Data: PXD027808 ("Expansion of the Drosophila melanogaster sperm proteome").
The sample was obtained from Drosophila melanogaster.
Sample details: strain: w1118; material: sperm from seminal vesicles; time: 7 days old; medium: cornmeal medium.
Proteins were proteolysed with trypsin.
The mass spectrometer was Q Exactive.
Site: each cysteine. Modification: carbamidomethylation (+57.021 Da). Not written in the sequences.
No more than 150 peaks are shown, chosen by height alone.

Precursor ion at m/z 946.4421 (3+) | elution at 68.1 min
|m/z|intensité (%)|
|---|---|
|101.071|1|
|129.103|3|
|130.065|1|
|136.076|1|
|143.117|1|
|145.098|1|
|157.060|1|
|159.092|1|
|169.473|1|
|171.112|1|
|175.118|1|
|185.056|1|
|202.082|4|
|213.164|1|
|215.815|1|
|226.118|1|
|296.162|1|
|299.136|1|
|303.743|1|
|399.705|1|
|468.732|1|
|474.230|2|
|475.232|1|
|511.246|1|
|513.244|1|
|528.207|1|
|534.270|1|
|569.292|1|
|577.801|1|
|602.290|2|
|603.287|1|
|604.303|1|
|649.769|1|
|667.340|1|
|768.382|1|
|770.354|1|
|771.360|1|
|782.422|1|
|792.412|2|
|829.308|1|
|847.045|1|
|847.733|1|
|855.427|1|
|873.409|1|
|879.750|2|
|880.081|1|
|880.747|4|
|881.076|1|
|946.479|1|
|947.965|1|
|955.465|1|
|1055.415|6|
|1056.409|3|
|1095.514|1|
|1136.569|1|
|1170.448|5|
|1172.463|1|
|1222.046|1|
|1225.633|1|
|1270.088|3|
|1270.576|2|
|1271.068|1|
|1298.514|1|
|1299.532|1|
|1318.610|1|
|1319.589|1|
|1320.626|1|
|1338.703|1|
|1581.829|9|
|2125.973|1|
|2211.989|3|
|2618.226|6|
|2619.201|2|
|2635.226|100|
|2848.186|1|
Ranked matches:
- SNPPTQSGVTWLSALKDPESTCCSSK (60%)
Neutral mass: 2836.304 Da
Matched peaks: 101.071 immonium Q | 129.103 y1-H2O | 159.092 immonium W | 185.056 b2-NH3 | 202.082 b2 | 299.136 b3 | 528.207 y9^2 | 649.769 y11^2 | 829.308 y7 | 1055.415 y9 | 1170.448 y10 | 1270.088 y23^2 | 1298.514 y11 | 1318.610 y24^2 | 2125.973 y19 | 2618.226 y24-H2O